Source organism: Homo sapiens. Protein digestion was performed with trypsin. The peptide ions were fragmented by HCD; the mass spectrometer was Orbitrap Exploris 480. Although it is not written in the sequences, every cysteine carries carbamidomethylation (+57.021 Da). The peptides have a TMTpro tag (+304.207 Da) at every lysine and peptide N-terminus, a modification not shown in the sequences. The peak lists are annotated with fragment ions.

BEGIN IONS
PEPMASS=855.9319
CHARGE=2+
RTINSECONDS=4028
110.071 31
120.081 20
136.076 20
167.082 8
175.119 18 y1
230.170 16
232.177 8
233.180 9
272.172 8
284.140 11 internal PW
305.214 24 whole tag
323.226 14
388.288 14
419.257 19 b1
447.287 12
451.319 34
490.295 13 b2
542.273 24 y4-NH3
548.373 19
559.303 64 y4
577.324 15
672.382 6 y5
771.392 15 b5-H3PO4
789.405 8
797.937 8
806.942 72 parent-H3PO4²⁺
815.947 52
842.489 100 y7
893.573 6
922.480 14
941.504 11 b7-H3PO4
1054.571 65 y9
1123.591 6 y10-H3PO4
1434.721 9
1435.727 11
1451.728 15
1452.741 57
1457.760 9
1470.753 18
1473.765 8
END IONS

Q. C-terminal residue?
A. R (arginine).

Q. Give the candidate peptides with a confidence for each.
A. NAS(ph)PDGLIPWTR 99%